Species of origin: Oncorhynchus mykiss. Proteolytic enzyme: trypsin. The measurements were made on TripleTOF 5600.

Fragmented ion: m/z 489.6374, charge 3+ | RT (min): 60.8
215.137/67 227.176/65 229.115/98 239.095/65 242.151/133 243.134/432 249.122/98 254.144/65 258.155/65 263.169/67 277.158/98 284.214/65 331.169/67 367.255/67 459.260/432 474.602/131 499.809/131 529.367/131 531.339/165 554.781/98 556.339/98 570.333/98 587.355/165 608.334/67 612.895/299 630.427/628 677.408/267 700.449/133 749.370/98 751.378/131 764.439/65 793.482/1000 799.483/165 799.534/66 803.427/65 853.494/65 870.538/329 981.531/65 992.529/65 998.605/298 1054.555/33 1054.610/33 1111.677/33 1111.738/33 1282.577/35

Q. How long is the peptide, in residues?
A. 13 residues in total.

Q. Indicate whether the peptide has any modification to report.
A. Negative.

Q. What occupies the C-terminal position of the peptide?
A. That is lysine (K).

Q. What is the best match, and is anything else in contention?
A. IELLQAVLKPNTK, probability 0.99

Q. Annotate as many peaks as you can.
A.
y(4): 459.26
y(5): 587.36
y(8): 870.54
y(9): 998.61
y(9)(2+): 499.81
y(10): 1111.68
y(10)(2+): 556.34
y(11)(2+): 612.90
y(12)(2+): 677.41
b(2): 243.13
y(5)-17: 570.33
a(2): 215.14

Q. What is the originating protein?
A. Cystathionine gamma-lyase (A0A8C7R6K3), residues 145 to 157 (other genes whose proteins hold it: 10).

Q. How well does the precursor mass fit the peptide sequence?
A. Theory gives m/z 489.6362; the error is then +2.4 ppm.